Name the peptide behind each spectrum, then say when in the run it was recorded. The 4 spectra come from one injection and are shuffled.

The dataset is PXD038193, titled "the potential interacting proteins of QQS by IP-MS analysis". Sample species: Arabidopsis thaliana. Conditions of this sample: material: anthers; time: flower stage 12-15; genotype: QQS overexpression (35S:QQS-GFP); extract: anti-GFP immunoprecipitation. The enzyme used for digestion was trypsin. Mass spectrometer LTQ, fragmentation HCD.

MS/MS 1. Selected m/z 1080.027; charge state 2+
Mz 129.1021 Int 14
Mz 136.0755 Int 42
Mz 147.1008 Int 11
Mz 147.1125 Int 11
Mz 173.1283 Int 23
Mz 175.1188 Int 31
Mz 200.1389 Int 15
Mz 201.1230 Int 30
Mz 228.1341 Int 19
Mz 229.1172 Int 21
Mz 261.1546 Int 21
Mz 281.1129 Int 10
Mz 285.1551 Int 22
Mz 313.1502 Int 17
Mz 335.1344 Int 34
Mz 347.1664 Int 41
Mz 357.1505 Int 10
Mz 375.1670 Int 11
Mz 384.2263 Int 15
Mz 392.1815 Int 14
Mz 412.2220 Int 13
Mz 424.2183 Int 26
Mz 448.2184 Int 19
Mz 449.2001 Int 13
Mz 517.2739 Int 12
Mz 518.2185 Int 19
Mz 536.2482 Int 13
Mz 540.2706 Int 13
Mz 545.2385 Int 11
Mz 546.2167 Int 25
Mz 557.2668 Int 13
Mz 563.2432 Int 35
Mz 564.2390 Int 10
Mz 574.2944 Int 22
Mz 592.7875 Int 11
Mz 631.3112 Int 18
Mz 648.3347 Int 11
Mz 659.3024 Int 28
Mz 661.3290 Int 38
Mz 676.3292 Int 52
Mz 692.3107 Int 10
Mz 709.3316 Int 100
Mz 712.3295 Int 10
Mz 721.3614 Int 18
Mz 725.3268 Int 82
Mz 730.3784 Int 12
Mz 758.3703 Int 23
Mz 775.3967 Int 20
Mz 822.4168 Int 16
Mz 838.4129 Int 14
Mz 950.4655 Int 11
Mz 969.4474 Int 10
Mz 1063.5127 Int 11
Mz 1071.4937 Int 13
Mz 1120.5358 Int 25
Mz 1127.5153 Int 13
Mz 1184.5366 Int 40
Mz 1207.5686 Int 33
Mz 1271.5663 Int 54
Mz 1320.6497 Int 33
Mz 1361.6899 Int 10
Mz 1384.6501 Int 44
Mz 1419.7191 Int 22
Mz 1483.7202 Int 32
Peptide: DLYGNIVLSGGTTM(+15.99)FGGIGDR
Estimated confidence: confident
Fragment matches:
  136.0755 imm Y
  175.1188 y_1
  200.1389 internal NI-CO
  201.1230 a_2
  228.1341 internal NI
  229.1172 b_2
  285.1551 internal GNI
  335.1344 internal YGN
  347.1664 y_3
  384.2263 internal GNIV
  392.1815 b_3
  448.2184 internal LYGN
  449.2001 b_4
  517.2739 y_5
  545.2385 b_5-H2O
  546.2167 b_5-NH3
  557.2668 y_6-NH3
  563.2432 b_5
  574.2944 y_6
  648.3347 a_6
  659.3024 b_6-NH3
  676.3292 b_6
  721.3614 y_7
  758.3703 b_7-NH3
  775.3967 b_7
  969.4474 y_9
  1063.5127 y_11-CH4SO
  1120.5358 y_12-CH4SO
  1127.5153 y_11
  1184.5366 y_12
  1207.5686 y_13-CH4SO
  1271.5663 y_13
  1320.6497 y_14-CH4SO
  1384.6501 y_14
  1419.7191 y_15-CH4SO
  1483.7202 y_15
Retention time: 50.5 min

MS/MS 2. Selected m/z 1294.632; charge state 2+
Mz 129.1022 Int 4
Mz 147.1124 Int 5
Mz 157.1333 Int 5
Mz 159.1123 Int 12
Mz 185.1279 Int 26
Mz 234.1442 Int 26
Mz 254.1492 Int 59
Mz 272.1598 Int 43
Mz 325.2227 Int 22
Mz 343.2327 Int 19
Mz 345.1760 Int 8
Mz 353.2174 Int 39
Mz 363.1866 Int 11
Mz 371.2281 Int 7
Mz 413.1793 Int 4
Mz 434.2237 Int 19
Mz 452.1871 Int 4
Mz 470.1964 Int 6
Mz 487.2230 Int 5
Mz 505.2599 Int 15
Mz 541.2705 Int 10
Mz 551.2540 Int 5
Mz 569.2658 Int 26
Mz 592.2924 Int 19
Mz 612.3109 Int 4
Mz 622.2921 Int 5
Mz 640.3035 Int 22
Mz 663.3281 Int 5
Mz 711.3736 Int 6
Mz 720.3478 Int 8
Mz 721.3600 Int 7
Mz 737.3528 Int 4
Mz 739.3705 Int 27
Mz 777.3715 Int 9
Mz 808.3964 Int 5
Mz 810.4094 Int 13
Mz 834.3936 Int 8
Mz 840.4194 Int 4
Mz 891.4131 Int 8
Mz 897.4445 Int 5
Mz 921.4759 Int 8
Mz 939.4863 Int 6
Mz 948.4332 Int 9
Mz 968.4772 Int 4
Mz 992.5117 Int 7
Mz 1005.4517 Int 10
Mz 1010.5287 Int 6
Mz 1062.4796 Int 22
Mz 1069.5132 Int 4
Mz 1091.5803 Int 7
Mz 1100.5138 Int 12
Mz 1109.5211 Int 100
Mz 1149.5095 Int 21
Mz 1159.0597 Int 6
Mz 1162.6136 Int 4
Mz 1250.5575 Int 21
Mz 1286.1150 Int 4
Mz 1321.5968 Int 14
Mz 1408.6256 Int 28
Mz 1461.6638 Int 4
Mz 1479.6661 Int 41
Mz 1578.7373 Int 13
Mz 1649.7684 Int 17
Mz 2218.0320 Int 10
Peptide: LASVPSGGGGGVAVASATSGGGGGGGASAAESK
Estimated confidence: confident
Fragment matches:
  129.1022 y_1-H2O
  147.1124 y_1
  157.1333 a_2
  185.1279 b_2
  234.1442 y_2
  254.1492 b_3-H2O
  272.1598 b_3
  343.2327 a_4
  345.1760 y_3-H2O
  353.2174 b_4-H2O
  363.1866 y_3
  371.2281 b_4
  413.1793 internal PSGGGG
  434.2237 y_4
  505.2599 y_5
  592.2924 y_6
  663.3281 y_7
  720.3478 y_8
  777.3715 y_9
  834.3936 y_10
  840.4194 b_11
  891.4131 y_11
  921.4759 b_12-H2O
  939.4863 b_12
  948.4332 y_12
  992.5117 b_13-H2O
  1005.4517 y_13
  1010.5287 b_13
  1062.4796 y_14
  1091.5803 b_14-H2O
  1100.5138 y_29-H2O++
  1109.5211 y_29++
  1149.5095 y_15
  1159.0597 y_30++
  1162.6136 b_15-H2O
  1250.5575 y_16
  1286.1150 p-NH3++
  1321.5968 y_17
  1408.6256 y_18
  1461.6638 y_19-H2O
  1479.6661 y_19
  1578.7373 y_20
  1649.7684 y_21
  2218.0320 y_29
Retention time: 23.1 min

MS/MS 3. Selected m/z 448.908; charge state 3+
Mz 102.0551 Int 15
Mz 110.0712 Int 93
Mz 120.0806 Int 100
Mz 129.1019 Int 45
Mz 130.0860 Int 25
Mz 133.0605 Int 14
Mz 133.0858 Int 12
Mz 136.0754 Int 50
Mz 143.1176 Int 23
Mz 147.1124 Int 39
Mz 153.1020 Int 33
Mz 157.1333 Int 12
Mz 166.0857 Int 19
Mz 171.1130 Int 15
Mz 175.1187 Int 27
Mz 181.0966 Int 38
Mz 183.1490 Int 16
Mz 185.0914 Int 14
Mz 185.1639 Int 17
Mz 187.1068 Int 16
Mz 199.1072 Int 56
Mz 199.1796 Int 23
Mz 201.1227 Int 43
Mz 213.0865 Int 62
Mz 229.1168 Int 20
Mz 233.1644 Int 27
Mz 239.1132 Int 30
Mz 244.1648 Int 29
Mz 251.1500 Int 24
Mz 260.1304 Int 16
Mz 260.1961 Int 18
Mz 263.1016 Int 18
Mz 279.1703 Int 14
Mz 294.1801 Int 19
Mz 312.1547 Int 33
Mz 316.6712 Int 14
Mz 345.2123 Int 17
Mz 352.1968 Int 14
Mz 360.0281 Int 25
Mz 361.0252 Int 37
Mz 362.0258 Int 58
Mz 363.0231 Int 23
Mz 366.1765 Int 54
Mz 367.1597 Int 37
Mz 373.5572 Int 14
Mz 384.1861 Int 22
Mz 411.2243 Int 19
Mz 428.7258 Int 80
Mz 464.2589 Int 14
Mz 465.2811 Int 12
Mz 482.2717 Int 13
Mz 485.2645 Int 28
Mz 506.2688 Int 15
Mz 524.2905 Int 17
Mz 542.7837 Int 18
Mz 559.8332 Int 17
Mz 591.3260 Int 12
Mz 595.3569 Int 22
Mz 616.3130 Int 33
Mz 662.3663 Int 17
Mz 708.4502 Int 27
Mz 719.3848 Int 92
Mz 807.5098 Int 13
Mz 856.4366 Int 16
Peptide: IFDLHGATLMAR
Estimated confidence: confident
Fragment matches:
  110.0712 imm H
  120.0806 imm F
  175.1187 y_1
  233.1644 a_2
  366.1765 internal DLH
  428.7258 y_8++
  485.2645 y_9++
  542.7837 y_10++
  591.3260 y_5
  616.3130 y_11++
  662.3663 y_6
  719.3848 y_7
  856.4366 y_8
Retention time: 40.5 min

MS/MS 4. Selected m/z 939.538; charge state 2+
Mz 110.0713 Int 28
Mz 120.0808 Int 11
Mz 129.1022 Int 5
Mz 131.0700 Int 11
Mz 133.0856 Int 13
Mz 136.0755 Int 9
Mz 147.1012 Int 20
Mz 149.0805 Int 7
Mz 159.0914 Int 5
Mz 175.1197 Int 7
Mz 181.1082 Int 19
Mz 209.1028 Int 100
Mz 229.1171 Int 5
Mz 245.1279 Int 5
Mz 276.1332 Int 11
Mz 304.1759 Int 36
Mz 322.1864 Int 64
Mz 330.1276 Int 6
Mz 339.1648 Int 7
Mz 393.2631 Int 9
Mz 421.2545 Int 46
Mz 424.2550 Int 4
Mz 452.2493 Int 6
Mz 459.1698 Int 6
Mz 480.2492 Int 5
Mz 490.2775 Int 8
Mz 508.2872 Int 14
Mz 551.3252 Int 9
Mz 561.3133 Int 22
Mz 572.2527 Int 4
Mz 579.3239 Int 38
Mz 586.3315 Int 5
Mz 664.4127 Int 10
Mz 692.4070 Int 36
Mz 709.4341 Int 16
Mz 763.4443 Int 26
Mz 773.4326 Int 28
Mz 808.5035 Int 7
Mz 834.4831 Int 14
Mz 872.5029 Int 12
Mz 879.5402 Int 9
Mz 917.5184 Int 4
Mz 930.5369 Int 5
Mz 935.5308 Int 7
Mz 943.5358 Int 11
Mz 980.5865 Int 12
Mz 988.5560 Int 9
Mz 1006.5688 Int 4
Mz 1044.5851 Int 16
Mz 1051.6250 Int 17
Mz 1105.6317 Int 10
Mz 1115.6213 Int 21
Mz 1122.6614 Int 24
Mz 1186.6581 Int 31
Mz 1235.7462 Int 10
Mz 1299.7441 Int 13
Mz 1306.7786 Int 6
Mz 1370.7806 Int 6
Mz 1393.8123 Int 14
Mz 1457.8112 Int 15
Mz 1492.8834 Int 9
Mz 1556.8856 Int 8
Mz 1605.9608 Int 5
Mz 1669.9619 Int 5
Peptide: HAIVSAIAATAVPALVM(+15.99)AR
Estimated confidence: confident
Fragment matches:
  110.0713 imm H
  175.1197 y_1
  181.1082 a_2
  209.1028 b_2
  304.1759 b_3-H2O
  322.1864 b_3
  393.2631 a_4
  421.2545 b_4
  490.2775 b_5-H2O
  508.2872 b_5
  551.3252 a_6
  561.3133 b_6-H2O
  579.3239 b_6
  664.4127 a_7
  692.4070 b_7
  709.4341 y_7-CH4SO
  763.4443 b_8
  773.4326 y_7
  808.5035 y_8-CH4SO
  834.4831 b_9
  872.5029 y_8
  879.5402 y_9-CH4SO
  917.5184 b_10-H2O
  930.5369 p-H2O++
  935.5308 b_10
  943.5358 y_9
  980.5865 y_10-CH4SO
  988.5560 b_11-H2O
  1006.5688 b_11
  1044.5851 y_10
  1051.6250 y_11-CH4SO
  1105.6317 b_12
  1115.6213 y_11
  1122.6614 y_12-CH4SO
  1186.6581 y_12
  1235.7462 y_13-CH4SO
  1299.7441 y_13
  1306.7786 y_14-CH4SO
  1370.7806 y_14
  1393.8123 y_15-CH4SO
  1457.8112 y_15
  1492.8834 y_16-CH4SO
  1556.8856 y_16
  1605.9608 y_17-CH4SO
  1669.9619 y_17
Retention time: 52.2 min